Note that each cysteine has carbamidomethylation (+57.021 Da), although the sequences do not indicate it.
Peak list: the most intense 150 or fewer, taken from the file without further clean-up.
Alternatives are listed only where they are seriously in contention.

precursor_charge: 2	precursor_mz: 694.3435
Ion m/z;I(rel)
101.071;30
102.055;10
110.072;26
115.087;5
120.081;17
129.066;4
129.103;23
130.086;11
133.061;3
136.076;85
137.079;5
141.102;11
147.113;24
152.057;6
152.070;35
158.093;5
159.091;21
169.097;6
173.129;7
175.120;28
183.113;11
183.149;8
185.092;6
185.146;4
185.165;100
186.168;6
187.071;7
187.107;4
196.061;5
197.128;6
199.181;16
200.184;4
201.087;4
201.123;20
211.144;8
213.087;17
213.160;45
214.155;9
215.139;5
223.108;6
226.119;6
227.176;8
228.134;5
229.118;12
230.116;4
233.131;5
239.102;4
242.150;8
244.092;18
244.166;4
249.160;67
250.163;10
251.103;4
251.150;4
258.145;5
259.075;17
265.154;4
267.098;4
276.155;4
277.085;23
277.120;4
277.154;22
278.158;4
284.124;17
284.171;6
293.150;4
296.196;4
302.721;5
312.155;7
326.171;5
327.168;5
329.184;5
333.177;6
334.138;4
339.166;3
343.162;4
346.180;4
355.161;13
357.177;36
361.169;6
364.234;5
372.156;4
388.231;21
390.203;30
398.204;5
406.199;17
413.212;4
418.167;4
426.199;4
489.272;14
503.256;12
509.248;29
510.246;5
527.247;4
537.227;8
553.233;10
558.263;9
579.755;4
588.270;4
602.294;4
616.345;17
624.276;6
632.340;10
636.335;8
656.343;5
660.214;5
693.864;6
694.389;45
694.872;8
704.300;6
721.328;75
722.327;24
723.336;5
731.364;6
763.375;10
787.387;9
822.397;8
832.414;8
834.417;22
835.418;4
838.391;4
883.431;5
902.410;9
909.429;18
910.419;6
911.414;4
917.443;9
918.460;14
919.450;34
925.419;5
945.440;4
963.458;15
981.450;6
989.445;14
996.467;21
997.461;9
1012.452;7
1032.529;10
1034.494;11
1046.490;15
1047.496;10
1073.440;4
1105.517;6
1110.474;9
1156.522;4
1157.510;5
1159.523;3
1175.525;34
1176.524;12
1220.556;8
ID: IVWSDMSGHSIR
Confidence: confident, 99%
Alternative assignments: n/a
Modifications: none
Chemical formula: C60H94N18O18S
Precursor error: +0.7 ppm
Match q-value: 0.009
Precursor neutral mass: 1386.672 Da
Order not shown by the fragments: I1-V2, S7-I11
Identified fragments: 110.07 (imm(H)), 158.09 (y1-NH3+), 159.09 (imm(W)), 175.12 (y1+), 185.17 (a2+), 186.17 (a2+ iso1), 213.16 (b2+), 579.76 (y10-NH3++), 588.27 (y10++), 656.34 (y6+), 787.39 (y7+), 902.41 (y8+), 989.45 (y9+), 1157.51 (y10-H2O+), 1175.53 (y10+), 1176.52 (y10+ iso1)

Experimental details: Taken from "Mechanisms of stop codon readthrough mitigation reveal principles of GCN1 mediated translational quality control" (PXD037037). Species in the dataset: Caenorhabditis elegans and Homo sapiens. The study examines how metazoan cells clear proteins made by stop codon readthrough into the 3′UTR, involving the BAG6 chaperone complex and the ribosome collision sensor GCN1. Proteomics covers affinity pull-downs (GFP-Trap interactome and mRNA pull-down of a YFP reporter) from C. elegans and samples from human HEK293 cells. Proteins were subjected to digestion with trypsin. Mass spectrometer: Q Exactive HF. Fragmentation method: HCD.